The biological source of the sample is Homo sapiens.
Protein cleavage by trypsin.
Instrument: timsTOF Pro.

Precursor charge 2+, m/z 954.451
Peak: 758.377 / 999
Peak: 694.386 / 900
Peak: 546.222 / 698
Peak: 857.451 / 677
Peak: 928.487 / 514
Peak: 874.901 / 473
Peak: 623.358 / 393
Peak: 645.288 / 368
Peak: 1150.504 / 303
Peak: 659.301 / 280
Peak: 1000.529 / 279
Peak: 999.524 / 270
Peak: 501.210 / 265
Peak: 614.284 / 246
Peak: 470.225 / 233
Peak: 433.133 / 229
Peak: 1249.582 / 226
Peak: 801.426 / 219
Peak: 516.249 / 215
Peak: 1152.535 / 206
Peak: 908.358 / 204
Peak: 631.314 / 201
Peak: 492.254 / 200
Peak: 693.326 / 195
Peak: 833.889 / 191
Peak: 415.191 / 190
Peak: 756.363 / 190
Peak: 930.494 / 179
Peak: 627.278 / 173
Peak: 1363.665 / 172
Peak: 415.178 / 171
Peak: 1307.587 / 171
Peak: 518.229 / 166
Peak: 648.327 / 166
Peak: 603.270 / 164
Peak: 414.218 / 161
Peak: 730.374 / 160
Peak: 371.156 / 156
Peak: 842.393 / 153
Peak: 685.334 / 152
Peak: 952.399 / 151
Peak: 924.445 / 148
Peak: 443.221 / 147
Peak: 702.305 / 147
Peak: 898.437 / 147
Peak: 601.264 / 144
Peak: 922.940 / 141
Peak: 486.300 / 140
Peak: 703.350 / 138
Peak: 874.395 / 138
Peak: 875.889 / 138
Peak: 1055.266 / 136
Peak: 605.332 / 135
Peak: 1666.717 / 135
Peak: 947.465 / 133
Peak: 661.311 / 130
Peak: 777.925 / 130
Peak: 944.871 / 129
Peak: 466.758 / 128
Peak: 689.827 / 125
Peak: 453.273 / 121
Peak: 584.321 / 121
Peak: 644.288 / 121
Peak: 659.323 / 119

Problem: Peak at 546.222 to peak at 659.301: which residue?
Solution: Peak-to-peak difference 113.079; matches leucine or isoleucine (L/I), residue mass 113.084.

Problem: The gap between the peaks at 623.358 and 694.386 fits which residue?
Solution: The peaks are 71.028 apart, matching alanine (A) with residue mass 71.037.

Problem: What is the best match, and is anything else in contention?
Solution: IEGDMIVC[+47.9847]AAYAHELPK
P(correct): 90%
Competing matches: n/a

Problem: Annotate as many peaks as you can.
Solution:
415.178	b(4)
486.300	y(4)
501.210	internal YAHE
518.229	a(5)
546.222	b(5)
605.332	y(5)-H2O
623.358	y(5)
631.314	a(6)
659.301	b(6)
694.386	y(6)
730.374	a(7)
758.377	b(7)
857.451	y(7)
928.487	y(8)
999.524	y(9)
1000.529	y(9) M+1
1150.504	y(10)
1249.582	y(11)

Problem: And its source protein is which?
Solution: Large ribosomal subunit protein uL18 (RPL5, P46777), residues 69 to 85.

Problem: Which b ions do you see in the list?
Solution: b4, b5, b6 and b7.